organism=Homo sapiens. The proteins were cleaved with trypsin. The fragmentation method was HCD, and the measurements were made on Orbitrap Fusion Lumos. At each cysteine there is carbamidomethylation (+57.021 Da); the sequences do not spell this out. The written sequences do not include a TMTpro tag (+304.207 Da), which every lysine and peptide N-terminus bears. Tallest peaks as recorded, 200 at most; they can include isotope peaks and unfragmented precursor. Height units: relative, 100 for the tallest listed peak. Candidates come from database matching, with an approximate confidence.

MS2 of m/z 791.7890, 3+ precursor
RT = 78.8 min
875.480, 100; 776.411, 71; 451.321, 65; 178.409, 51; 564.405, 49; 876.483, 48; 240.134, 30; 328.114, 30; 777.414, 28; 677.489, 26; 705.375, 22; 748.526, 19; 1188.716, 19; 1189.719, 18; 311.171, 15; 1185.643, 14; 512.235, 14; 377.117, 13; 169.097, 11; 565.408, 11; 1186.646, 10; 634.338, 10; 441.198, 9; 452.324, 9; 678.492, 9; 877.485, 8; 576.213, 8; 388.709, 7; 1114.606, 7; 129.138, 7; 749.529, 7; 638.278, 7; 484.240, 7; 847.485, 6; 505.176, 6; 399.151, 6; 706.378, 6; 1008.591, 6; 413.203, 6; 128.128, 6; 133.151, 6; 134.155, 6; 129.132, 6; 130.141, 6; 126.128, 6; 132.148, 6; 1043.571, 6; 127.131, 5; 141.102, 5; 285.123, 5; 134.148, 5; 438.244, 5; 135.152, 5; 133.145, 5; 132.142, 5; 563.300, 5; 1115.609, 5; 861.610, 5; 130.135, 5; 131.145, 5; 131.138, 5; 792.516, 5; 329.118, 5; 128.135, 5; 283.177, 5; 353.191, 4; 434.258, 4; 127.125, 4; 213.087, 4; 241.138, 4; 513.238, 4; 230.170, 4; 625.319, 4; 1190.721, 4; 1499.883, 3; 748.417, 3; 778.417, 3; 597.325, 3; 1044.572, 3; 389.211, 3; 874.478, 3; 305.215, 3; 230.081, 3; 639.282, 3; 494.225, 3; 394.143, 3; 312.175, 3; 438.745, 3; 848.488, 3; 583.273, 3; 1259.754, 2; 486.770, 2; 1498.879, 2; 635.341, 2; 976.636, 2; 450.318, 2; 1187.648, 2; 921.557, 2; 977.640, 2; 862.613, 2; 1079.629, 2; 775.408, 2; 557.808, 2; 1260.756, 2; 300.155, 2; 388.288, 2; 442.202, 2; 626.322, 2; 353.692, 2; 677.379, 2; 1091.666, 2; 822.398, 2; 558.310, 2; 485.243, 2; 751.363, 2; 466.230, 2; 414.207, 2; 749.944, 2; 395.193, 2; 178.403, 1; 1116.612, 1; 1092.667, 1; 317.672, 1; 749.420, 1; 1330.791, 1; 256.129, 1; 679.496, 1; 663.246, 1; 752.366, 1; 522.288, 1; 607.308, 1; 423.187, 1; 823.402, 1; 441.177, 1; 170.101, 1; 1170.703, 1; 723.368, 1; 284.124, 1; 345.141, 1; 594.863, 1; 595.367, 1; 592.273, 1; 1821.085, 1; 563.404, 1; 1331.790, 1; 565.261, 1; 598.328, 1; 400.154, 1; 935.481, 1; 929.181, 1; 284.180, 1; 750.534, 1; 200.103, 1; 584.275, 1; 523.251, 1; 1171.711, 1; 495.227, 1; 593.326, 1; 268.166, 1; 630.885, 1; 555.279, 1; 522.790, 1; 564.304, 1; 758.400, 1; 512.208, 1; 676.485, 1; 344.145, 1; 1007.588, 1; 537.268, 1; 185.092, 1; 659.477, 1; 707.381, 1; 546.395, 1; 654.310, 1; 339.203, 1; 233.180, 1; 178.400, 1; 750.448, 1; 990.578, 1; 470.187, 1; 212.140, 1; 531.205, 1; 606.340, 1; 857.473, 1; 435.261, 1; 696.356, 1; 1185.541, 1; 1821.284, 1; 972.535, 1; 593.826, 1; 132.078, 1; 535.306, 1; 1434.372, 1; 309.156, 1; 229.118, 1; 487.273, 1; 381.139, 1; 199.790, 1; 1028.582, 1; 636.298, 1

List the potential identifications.
EEAAAVPAAAPDDLALLK
How sure: firm, 99%
Could also be: nothing close

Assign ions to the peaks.
126.128  reporter ion
127.125  reporter ion
127.131  reporter ion
128.128  reporter ion
128.135  reporter ion
129.132  reporter ion
129.138  reporter ion
130.135  reporter ion
130.141  reporter ion
131.138  reporter ion
131.145  reporter ion
132.142  reporter ion
132.148  reporter ion
133.145  reporter ion
133.151  reporter ion
134.148  reporter ion
134.155  reporter ion
135.152  reporter ion
141.102  internal PA-CO
169.097  internal PA
170.101  internal PA 13C
185.092  internal PD-CO
213.087  internal PD
229.118  internal DL
240.134  internal PAA
241.138  internal PAA 13C
268.166  internal AVP
284.124  internal APD
300.155  internal DLA
305.215  cleaved tag
311.171  internal PAAA
312.175  internal PAAA 13C
328.114  internal PDD
329.118  internal PDD 13C
339.203  internal AAVP
344.145  internal DDL
399.151  internal APDD
400.154  internal APDD 13C
434.258  b1
435.261  b1 13C
441.198  internal PDDL
442.202  internal PDDL 13C
451.321  y1
452.324  y1 13C
512.235  internal PDDLA
513.238  internal PDDLA 13C
523.251  internal PAAAPD
535.306  a2
546.395  y2-H2O
563.300  b2
564.304  b2 13C
564.405  y2
565.408  y2 13C
594.863  y8++
595.367  y8++ 13C
606.340  a3
625.319  internal PDDLAL
626.322  internal PDDLAL 13C
634.338  b3
635.341  b3 13C
659.477  y3-H2O
677.379  a4
677.489  y3
678.492  y3 13C
679.496  y3 13C2
705.375  b4
706.378  b4 13C
707.381  b4 13C2
748.417  a5
748.526  y4
749.420  a5 13C
749.529  y4 13C
749.944  y12++
750.448  y12++ 13C
750.534  y4 13C2
758.400  b5-H2O
776.411  b5
777.414  b5 13C
778.417  b5 13C2
847.485  a6
848.488  a6 13C
857.473  b6-H2O
861.610  y5
862.613  y5 13C
875.480  b6
876.483  b6 13C
877.485  b6 13C2
972.535  b7
976.636  y6
977.640  y6 13C
1043.571  b8
1044.572  b8 13C
1091.666  y7
1092.667  y7 13C
1114.606  b9
1115.609  b9 13C
1116.612  b9 13C2
1170.703  y8-H2O
1171.711  y8-H2O 13C
1185.643  b10
1186.646  b10 13C
1187.648  b10 13C2
1188.716  y8
1189.719  y8 13C
1190.721  y8 13C2
1259.754  y9
1260.756  y9 13C
1330.791  y10
1331.790  y10 13C
1498.879  y12
1499.883  y12 13C

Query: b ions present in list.
b1, b2, b3, b4, b5, b6, b7, b8, b9 and b10.

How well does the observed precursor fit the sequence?
Compared with the calculated m/z (791.7889), the error amounts to +0.1 ppm.

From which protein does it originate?
Protein LYRIC (MTDH, Q86UE4), residues 90 to 107.

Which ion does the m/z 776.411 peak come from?
Peak at m/z 776.411, assigned b5: the first 5 residues (EEAAA), charge 1+.